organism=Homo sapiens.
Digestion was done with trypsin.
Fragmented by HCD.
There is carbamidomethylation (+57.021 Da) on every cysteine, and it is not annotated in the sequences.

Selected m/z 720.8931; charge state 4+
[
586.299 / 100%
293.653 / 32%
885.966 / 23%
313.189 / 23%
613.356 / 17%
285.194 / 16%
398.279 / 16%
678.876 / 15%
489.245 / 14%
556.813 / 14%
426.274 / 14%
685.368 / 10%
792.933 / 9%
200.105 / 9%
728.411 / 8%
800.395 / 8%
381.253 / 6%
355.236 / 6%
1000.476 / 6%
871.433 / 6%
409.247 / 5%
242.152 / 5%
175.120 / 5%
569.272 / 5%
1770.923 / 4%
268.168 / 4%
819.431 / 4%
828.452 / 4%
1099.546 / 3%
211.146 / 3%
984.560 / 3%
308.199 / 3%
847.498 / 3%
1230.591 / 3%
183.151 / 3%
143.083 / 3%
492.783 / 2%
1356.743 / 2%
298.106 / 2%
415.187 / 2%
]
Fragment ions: y1 175.120 | y4 489.245 | y5 586.299 | y5^2+ 293.653 | y6 685.368 | y7 800.395 | y8 871.433 | y9 1000.476 | y10 1099.546 | y11 1230.591 | b2 143.083 | b3 200.105 | b4 313.189 | b5 426.274 | y5-NH3 569.272 | a4 285.194 | a5 398.279 | int. LP-CO 183.151 | int. LP 211.146 | int. QL 242.152 | int. LPP 308.199 | int. AGLL 355.236 | int. GLLP 381.253 | int. PPLT 409.247 | int. VEAD 415.187
Sequences that fit:
#1 AAGLLPPLTPDLLHQLMVEADVPGQER, 0.99
PTMs: none | Monoisotopic mass: 2879.5215 Da | Precursor error: +7.6 ppm | Explained intensity: 73% | Protein: Kelch-like protein 33 (KLHL33, A6NCF5) | Protein positions: 177-203 | Taxon: Homo sapiens | Neutral mass: 2879.543 Da | Residues the ladder does not order: P6-L16, G24-E26